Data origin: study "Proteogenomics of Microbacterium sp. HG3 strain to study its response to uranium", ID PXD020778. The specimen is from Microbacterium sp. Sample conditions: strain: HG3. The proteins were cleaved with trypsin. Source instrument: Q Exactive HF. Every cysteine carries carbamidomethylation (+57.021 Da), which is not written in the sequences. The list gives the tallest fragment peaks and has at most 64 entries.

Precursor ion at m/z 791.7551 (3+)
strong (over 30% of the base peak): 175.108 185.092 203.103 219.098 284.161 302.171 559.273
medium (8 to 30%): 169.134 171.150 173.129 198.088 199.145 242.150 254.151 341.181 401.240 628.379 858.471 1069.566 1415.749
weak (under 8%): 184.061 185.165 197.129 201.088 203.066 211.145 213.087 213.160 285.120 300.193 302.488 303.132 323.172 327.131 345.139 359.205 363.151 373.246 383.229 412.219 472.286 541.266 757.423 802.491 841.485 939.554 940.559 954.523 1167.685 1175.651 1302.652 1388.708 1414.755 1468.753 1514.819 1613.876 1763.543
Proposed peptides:
* TTVVLQTYYEHRPIIPVGSAE (prob. 90%)
Modifications: none; Chemical formula: C108H169N27O33; Cleavages seen: 8 of 20; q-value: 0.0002; Stretches of unproven order: L5-Y9, H11-I15, P16-V17, G18-S19, A20-E21
Matched peaks: 169.13 [int. PV-CO], 171.15 [int. VV-CO], 175.11 [a2], 185.09 [b2-H2O], 185.17 [int. VL-CO], 197.13 [int. PV], 199.15 [int. VV], 201.09 [y2-H2O], 203.10 [b2], 211.15 [int. PI], 213.16 [int. VL], 219.10 [y2], 242.15 [int. LQ], 254.15 [int. PVG], 284.16 [b3-H2O], 300.19 [int. TVV], 302.17 [b3], 341.18 [int. PVGS], 345.14 [y4-H2O], 363.15 [y4], 373.25 [a4], 383.23 [b4-H2O], 401.24 [b4], 412.22 [int. PVGSA], 541.27 [y6-H2O], 559.27 [y6], 1069.57 [b9], 1175.65 [y11]
Likely also present: IDRDEVLLDVGYKTEGVIPSR/3 at m/z 792.09, with 359.21 [y3], 472.29 [y4], 628.38 [y6], 757.42 [y7], 858.47 [y8], 954.52 [b8], 1388.71 [b12]